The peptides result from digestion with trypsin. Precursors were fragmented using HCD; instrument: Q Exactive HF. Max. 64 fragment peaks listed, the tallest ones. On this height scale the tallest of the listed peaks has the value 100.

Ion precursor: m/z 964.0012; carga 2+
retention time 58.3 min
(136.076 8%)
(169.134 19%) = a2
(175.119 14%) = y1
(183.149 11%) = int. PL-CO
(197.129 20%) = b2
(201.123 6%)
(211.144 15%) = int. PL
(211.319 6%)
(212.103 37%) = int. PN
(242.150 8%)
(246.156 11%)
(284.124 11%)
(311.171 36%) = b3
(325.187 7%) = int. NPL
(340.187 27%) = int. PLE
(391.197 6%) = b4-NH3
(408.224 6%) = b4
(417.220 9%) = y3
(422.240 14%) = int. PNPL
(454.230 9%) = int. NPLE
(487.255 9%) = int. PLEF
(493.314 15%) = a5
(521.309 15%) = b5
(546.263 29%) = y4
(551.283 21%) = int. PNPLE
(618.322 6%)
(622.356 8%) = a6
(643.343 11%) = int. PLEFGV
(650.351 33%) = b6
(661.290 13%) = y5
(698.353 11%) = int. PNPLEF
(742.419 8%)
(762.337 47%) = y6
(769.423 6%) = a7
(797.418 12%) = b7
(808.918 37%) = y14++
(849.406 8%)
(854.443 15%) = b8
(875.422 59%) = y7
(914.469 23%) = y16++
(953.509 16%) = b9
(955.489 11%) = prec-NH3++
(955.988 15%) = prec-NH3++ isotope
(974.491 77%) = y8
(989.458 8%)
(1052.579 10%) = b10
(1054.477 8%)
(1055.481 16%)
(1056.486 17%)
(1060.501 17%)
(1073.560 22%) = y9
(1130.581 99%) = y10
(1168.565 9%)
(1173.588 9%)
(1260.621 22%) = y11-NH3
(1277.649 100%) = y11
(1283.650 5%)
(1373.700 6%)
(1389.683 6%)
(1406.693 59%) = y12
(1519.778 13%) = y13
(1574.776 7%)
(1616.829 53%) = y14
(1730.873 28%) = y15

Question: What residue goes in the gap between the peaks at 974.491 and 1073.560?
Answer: Measured gap 99.069 versus residue mass 99.068: a match to valine (V).

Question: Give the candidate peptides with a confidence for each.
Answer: VPNPLEFGVVITDENQR
Estimated confidence: 99%

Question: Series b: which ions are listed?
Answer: b2, b3, b4, b5, b6, b7, b8, b9 and b10.

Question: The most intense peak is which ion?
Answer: It is y11 at m/z 1277.649: the last 11 residues (FGVVITDENQR), charge 1+.

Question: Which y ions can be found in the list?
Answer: y1, y3, y4, y5, y6, y7, y8, y9, y10, y11, y12, y13, y14, y15 and y16.

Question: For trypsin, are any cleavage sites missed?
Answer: No.